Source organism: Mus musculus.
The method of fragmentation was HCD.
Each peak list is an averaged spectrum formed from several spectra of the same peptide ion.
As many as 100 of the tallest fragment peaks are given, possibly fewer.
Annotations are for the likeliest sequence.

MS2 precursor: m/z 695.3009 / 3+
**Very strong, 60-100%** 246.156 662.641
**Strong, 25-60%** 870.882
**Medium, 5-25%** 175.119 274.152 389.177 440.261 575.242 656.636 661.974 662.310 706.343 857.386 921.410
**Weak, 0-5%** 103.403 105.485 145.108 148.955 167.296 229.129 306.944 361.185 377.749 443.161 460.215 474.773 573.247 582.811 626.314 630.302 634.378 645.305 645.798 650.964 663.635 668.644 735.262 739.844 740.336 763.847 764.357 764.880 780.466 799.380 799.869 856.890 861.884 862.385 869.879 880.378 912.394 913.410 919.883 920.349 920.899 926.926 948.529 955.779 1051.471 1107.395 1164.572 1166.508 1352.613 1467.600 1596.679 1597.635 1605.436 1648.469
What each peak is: 175.119: y1; 246.156: y2; 361.185: y3; 440.261: y6^2+; 274.152: b1; 389.177: b2; 460.215: b3; 575.242: b4; 735.262: b5; 919.883: b13^2+; 229.129: y2-NH3; 948.529: y7-H3PO4; 474.773: y7-H3PO4^2+; 582.811: y9-H3PO4^2+; 626.314: y10-H3PO4^2+; 706.343: y11-H3PO4^2+; 763.847: y12-H3PO4^2+; 799.380: y13-H3PO4^2+; 856.890: y14-H3PO4^2+; 1107.395: b9-H3PO4; 739.844: b11-H3PO4^2+; 870.882: b13-H3PO4^2+; 662.641: precursor-H3PO4^3+; 145.108: cleaved tag; 740.336: b11-H3PO4^2+ isotope; 764.357: y12-H3PO4^2+ isotope; 799.869: y13-H3PO4^2+ isotope; 857.386: y14-H3PO4^2+ isotope
ID: (+144.10)-EDADC(+57.02)SSES(+79.97)VK(+144.10)FDAR, probability 0.95
Chemical formula: C76[13C]6H131N22[15N]2O35PS | Calculated mass: 2082.8809 Da | Matched intensity: 75% | Bonds covered: 9 of 14 | Protein's organism: Mus musculus | Residues the ladder does not order: S6-S9, V10-F12